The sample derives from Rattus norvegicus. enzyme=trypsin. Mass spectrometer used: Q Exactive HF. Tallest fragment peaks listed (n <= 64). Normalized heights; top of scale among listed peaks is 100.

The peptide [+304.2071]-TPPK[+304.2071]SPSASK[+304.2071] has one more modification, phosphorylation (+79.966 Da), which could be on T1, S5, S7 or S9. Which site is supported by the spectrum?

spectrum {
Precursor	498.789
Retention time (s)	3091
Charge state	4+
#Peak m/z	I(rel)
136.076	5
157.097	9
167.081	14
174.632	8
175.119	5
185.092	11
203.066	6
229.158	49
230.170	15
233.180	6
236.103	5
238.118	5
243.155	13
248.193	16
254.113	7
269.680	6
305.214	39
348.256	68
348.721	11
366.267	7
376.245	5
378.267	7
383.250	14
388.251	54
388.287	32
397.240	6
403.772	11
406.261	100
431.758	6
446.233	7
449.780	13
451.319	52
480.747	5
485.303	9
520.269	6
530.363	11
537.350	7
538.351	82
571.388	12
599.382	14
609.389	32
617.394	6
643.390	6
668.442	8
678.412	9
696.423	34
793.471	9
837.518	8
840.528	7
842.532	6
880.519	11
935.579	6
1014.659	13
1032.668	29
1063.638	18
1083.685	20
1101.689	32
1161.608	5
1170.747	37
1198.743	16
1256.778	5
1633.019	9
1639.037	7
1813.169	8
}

So it is S5: [+304.2071]-TPPK[+304.2071]S[+79.9663]PSASK[+304.2071]. Compatible with y5^2 at 397.240 and y5 at 793.471: S5. Not compatible: S7. Fits S5, not T1: b1 at 406.261 and b4 at 1032.668. With the modification on S5 there is a fit to y2 at 538.351, y3 at 609.389 and y5 at 793.471; with it on S9 there is not.

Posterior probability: 90%
Other possibilities: [+304.2071]-T[+79.9663]PPK[+304.2071]SPSASK[+304.2071] (prob. 5%)
Fragment matches, assuming the first: 157.097 internal-PS-CO, 167.081 internal-PS-H2O, 185.092 internal-PS, 269.680 y2^2, 305.214 whole tag, 378.267 a1, 397.240 y5^2, 406.261 b1, 451.319 y1, 485.303 b2-H2O, 530.363 internal-PK[+304.2071], 538.351 y2, 609.389 y3, 643.390 b7-H3PO4^2, 678.412 y4-H2O, 696.423 y4, 793.471 y5, 1014.659 b4-H2O, 1032.668 b4, 1101.689 b5-H3PO4, 1198.743 b6-H3PO4